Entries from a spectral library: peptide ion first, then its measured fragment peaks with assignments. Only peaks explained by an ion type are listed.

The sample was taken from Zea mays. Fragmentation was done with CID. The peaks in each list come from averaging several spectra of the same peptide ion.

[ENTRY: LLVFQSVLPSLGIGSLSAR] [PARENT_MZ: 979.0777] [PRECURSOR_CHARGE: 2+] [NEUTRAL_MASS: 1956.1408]
Product m/z | Int. | Ion
--- | --- | ---
227.171 | 65 | b2
326.237 | 106 | b3
375.196 | 53 | internal VFQ
445.311 | 46 | a4
473.304 | 80 | b4
488.279 | 62 | internal LVFQ
590.317 | 135 | y6
601.362 | 191 | b5
660.400 | 44 | a6
670.382 | 100 | b6-H2O
688.392 | 200 | b6
703.399 | 45 | y7
742.913 | 43 | y15^2
743.419 | 52 | y15^2 isotope
759.465 | 66 | a7
760.420 | 212 | y8
769.449 | 281 | b7-H2O
787.460 | 370 | b7
816.449 | 90 | y16^2
872.548 | 47 | a8
873.501 | 66 | y9
882.531 | 108 | b8-H2O
900.543 | 415 | b8
960.534 | 62 | y10
1057.586 | 1000 | y11
1170.669 | 331 | y12
1269.736 | 70 | y13
1356.768 | 85 | y14
Certainty: 0.99

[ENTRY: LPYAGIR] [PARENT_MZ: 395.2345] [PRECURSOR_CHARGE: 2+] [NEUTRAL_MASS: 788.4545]
Product m/z | Int. | Ion
--- | --- | ---
233.125 | 75 | internal PY-CO
261.122 | 39 | internal PY
271.167 | 10 | y2-NH3
288.201 | 20 | y2
292.124 | 54 | internal YAG
328.194 | 34 | y3-NH3
338.689 | 93 | y6^2
345.218 | 106 | y3
389.176 | 35 | internal PYAG
399.233 | 87 | y4-NH3
405.202 | 20 | internal YAGI
416.253 | 458 | y4
474.263 | 22 | a5
502.258 | 35 | b5
562.297 | 48 | y5-NH3
579.315 | 1000 | y5
659.342 | 36 | y6-NH3
676.366 | 559 | y6
Certainty: 0.99

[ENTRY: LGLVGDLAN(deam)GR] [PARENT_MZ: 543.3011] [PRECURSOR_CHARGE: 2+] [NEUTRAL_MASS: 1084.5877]
Product m/z | Int. | Ion
--- | --- | ---
232.137 | 64 | y2
284.191 | 101 | b3
330.135 | 23 | y3-NH3
347.160 | 56 | y3
401.172 | 23 | y4-NH3
418.197 | 89 | y4
531.280 | 195 | y5
555.304 | 23 | b6
646.306 | 152 | y6
686.306 | 25 | y7-NH3
703.326 | 1000 | y7
802.393 | 531 | y8
915.478 | 55 | y9
972.496 | 200 | y10
Certainty: 0.99

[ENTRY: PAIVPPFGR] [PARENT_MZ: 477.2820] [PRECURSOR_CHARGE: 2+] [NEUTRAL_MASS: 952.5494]
Product m/z | Int. | Ion
--- | --- | ---
282.174 | 107 | b3
381.239 | 49 | b4
556.274 | 152 | y5-NH3
573.303 | 1000 | y5
672.370 | 321 | y6
785.454 | 350 | y7
856.490 | 301 | y8
Certainty: 0.99